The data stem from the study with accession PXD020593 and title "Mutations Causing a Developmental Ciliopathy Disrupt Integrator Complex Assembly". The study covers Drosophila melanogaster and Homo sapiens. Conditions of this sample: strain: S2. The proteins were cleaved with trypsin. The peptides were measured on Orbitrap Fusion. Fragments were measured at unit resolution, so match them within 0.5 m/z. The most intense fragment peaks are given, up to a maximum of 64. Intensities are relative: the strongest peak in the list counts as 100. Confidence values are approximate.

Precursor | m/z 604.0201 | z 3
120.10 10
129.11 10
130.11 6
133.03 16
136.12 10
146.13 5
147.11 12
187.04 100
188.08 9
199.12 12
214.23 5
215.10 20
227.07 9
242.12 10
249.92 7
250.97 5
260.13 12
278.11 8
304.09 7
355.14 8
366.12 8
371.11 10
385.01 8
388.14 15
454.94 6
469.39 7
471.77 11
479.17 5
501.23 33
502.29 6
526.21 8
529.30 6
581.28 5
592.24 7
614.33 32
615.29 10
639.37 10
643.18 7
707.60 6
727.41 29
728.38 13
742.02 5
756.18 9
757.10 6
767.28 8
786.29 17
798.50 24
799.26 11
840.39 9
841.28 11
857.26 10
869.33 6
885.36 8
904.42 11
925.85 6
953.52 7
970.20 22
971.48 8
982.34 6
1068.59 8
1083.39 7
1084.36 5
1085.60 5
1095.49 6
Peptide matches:
1. DVNYLHDLLLLLQIK - very strong
Modified residues: none; Calculated mass: 1809.0400 Da; Bonds covered: 10 of 14; Species: Drosophila melanogaster; Residues the ladder does not order: D1-V2, N3-H6
Fragment annotation:
120.10 10 n/a
129.11 10 y(1)-H2O
130.11 6 n/a
133.03 16 n/a
136.12 10 imm. Y
146.13 5 n/a
147.11 12 y(1)
187.04 100 a(2)
188.08 9 n/a
199.12 12 n/a
214.23 5 n/a
215.10 20 b(2)
227.07 9 n/a
242.12 10 y(2)-H2O
249.92 7 n/a
250.97 5 n/a
260.13 12 y(2)
278.11 8 n/a
304.09 7 n/a
355.14 8 n/a
366.12 8 n/a
371.11 10 y(3)-NH3
385.01 8 n/a
388.14 15 y(3)
454.94 6 n/a
469.39 7 n/a
471.77 11 n/a
479.17 5 n/a
501.23 33 y(4)
502.29 6 y(4) isotope
526.21 8 n/a
529.30 6 n/a
581.28 5 n/a
592.24 7 n/a
614.33 32 y(5)
615.29 10 y(5) isotope
639.37 10 n/a
643.18 7 n/a
707.60 6 n/a
727.41 29 y(6)
728.38 13 y(6) isotope
742.02 5 n/a
756.18 9 n/a
757.10 6 n/a
767.28 8 n/a
786.29 17 n/a
798.50 24 y(13)++
799.26 11 n/a
840.39 9 y(7)
841.28 11 n/a
857.26 10 b(7)
869.33 6 n/a
885.36 8 n/a
904.42 11 n/a
925.85 6 n/a
953.52 7 y(8)
970.20 22 n/a
971.48 8 n/a
982.34 6 n/a
1068.59 8 y(9)
1083.39 7 b(9)
1084.36 5 b(9) isotope
1085.60 5 n/a
1095.49 6 n/a